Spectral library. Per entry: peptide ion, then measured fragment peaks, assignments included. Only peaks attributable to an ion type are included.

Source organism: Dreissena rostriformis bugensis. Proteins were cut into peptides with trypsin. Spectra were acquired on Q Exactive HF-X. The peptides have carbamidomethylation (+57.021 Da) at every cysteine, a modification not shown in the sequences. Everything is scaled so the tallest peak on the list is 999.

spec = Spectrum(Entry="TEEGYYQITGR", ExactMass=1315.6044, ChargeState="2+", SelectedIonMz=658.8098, peak_list=[(1086.521, 858, "y9"), (957.484, 723, "y8"), (900.455, 262, "y7"), (737.395, 732, "y6"), (574.333, 349, "y5"), (557.307, 118, "y5-NH3"), (446.273, 277, "y4"), (333.189, 278, "y3"), (232.142, 140, "y2"), (231.098, 773, "b2"), (213.088, 152, "b2-H2O"), (203.103, 999, "a2"), (175.120, 399, "y1"), (136.076, 563, "immonium Y"), (102.055, 163, "immonium E"), (101.071, 233, "immonium Q")])
Probability: 99%

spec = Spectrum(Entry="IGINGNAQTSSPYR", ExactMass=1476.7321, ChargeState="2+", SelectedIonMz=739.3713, peak_list=[(1364.643, 175, "y13"), (1194.549, 999, "y11"), (1177.517, 273, "y11-NH3"), (1080.504, 977, "y10"), (1023.480, 491, "y9"), (909.438, 888, "y8"), (838.406, 896, "y7"), (821.382, 164, "y7-NH3"), (820.385, 105, "y7-H2O"), (730.857, 113, "prec-NH3²⁺"), (710.346, 928, "y6"), (674.323, 100, "y13-NH3²⁺"), (609.299, 468, "y5"), (552.273, 165, "b6-NH3"), (522.265, 478, "y4"), (438.234, 101, "b5-NH3"), (435.235, 565, "y3"), (418.209, 167, "y3-NH3"), (357.150, 100, "int NGNA"), (342.177, 136, "int GING"), (285.155, 223, "int GIN"), (284.197, 132, "b3"), (228.135, 152, "int IN"), (175.119, 434, "y1"), (171.113, 334, "b2"), (143.118, 242, "a2"), (136.076, 235, "immonium Y")])
Probability: 99%